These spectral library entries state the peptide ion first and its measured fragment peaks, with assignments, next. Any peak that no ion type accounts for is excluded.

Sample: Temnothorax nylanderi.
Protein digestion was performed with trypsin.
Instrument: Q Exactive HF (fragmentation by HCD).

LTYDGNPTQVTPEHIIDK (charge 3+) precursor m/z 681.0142
• (187.144 100) = a2
• (197.130 18) = b2-H2O
• (215.140 90) = b2
• (262.140 42) = y2
• (375.225 22) = y3
• (426.238 29) = y7++
• (625.374 22) = y5
• (689.375 25) = y12++
• (689.875 39) = y12++ 13C
• (851.465 91) = y7
• (952.513 81) = y8
• (1051.585 40) = y9
• (1179.631 26) = y10
• (1280.693 17) = y11
• (1377.752 29) = y12
Estimated probability: 0.99

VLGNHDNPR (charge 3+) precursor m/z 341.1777
• (110.071 80) = immonium H
• (112.087 8) = immonium R-NH3
• (143.118 8) = int. LG-CO
• (158.093 11) = y1-NH3
• (171.114 9) = int. LG
• (172.073 8) = int. GN
• (175.119 48) = y1
• (185.165 57) = a2
• (255.146 15) = y2-NH3
• (272.172 32) = y2
• (319.655 100) = y5++
• (368.161 14) = y6-NH3++
• (369.192 10) = y3-NH3
• (376.675 27) = y6++
• (386.213 62) = y3
• (396.673 67) = y7-NH3++
• (405.186 69) = y7++
• (453.217 24) = y8-NH3++
• (461.730 42) = y8++
• (501.242 90) = y4
• (638.303 36) = y5
• (752.347 8) = y6
• (809.364 19) = y7
Estimated probability: 0.99

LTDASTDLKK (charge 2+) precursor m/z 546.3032
• (129.103 47) = y1-H2O
• (147.113 41) = y1
• (187.145 100) = a2
• (215.139 45) = b2
• (275.209 29) = y2
• (312.157 24) = b3-H2O
• (330.172 33) = b3
• (388.293 27) = y3
• (691.409 39) = y6
• (762.444 32) = y7
• (877.461 96) = y8
• (978.518 35) = y9
Estimated probability: 0.99